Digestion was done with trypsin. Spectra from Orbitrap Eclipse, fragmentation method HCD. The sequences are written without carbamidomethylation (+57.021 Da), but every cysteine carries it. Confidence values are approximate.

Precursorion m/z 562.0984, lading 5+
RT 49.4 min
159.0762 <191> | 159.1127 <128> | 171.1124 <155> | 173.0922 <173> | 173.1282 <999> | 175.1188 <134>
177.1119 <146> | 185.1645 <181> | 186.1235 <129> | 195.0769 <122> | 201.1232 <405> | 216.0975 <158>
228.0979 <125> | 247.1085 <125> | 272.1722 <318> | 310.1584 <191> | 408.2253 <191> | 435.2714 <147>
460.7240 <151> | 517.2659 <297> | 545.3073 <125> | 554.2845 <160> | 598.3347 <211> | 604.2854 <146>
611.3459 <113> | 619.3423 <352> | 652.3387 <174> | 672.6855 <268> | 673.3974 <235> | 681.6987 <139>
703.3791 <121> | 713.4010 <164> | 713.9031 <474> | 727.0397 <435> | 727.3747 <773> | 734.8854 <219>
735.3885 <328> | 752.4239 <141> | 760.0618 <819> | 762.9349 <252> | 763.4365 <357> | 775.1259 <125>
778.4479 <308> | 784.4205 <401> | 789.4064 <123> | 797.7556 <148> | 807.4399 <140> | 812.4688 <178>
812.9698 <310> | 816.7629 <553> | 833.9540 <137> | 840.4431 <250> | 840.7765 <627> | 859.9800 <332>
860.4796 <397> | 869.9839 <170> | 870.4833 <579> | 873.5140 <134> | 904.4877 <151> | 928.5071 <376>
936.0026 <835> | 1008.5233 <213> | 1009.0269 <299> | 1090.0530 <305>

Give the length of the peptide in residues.
24 residues in total.

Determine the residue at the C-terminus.
Lysine, written K.

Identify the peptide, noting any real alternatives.
LSSAGLVYCHYGERVIQSILQREK - 99%

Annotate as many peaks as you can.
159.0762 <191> ? | 159.1127 <128> ? | 171.1124 <155> ? | 173.0922 <173> ? | 173.1282 <999> a2 | 175.1188 <134> ?
177.1119 <146> ? | 185.1645 <181> ? | 186.1235 <129> ? | 195.0769 <122> ? | 201.1232 <405> b2 | 216.0975 <158> internal SAG
228.0979 <125> ? | 247.1085 <125> ? | 272.1722 <318> ? | 310.1584 <191> ? | 408.2253 <191> ? | 435.2714 <147> ?
460.7240 <151> ? | 517.2659 <297> ? | 545.3073 <125> ? | 554.2845 <160> ? | 598.3347 <211> ? | 604.2854 <146> ?
611.3459 <113> ? | 619.3423 <352> y15+++ | 652.3387 <174> ? | 672.6855 <268> y16+++ | 673.3974 <235> y5 | 681.6987 <139> ?
703.3791 <121> ? | 713.4010 <164> ? | 713.9031 <474> ? | 727.0397 <435> y17+++ | 727.3747 <773> y17+++ iso1 | 734.8854 <219> ?
735.3885 <328> ? | 752.4239 <141> ? | 760.0618 <819> y18+++ | 762.9349 <252> ? | 763.4365 <357> ? | 775.1259 <125> ?
778.4479 <308> y13++ | 784.4205 <401> ? | 789.4064 <123> ? | 797.7556 <148> y19+++ | 807.4399 <140> ? | 812.4688 <178> ?
812.9698 <310> ? | 816.7629 <553> y20+++ | 833.9540 <137> ? | 840.4431 <250> y21+++ | 840.7765 <627> y21+++ iso1 | 859.9800 <332> y14++
860.4796 <397> y14++ iso1 | 869.9839 <170> ? | 870.4833 <579> ? | 873.5140 <134> y7 | 904.4877 <151> ? | 928.5071 <376> y15++
936.0026 <835> ? | 1008.5233 <213> y16++ | 1009.0269 <299> y16++ iso1 | 1090.0530 <305> y17++

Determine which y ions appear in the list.
y5, y7, y13, y14, y15, y16, y17, y18, y19, y20 and y21.

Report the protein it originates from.
LD44814p (CG11980, Q8MQQ5), residues 115 to 138 (shared; other genes: 2).

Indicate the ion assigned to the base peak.
The annotation at m/z 173.1282 is a2, which stands for the first 2 residues (LS), charge 1+, minus CO.